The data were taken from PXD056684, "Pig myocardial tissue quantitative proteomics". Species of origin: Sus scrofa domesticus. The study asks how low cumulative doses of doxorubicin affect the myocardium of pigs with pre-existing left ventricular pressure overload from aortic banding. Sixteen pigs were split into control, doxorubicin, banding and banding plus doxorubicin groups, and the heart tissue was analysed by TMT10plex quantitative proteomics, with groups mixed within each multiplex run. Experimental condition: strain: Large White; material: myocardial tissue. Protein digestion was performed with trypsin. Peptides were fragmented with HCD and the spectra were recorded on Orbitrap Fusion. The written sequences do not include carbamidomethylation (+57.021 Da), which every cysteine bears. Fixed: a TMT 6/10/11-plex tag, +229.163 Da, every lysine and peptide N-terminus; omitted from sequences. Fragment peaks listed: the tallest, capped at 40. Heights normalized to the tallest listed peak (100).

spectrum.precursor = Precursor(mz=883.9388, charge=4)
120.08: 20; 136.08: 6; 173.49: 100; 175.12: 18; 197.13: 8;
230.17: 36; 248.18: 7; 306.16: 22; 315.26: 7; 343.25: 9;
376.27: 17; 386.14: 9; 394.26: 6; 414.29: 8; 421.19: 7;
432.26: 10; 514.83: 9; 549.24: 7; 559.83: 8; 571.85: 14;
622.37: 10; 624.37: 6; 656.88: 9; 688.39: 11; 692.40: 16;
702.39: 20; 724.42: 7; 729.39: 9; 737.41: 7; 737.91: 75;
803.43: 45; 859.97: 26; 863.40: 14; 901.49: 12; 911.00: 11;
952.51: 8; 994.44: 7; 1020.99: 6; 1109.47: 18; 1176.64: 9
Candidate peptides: {"LKEAQNTCAMLTTFNEIDMSNIQDMR": "confident, 99%"}
Calculated monoisotopic mass: 3531.7236 Da | Share of listed intensity explained: 59% | Backbone bonds with an ion: 15 of 25 | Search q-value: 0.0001
Ion assignments: 175.12 -> y1, 306.16 -> y2, 421.19 -> y3, 549.24 -> y4, 863.40 -> y7, 994.44 -> y8, 1109.47 -> y9, 343.25 -> b1, 514.83 -> b5(2+), 571.85 -> b6(2+), 622.37 -> b7(2+), 702.39 -> b8(2+), 737.91 -> b9(2+), 803.43 -> b10(2+), 859.97 -> b11(2+), 729.39 -> b9-NH3(2+), 901.49 -> b12-H2O(2+), 315.26 -> a1, 120.08 -> immonium F, 230.17 -> tag ion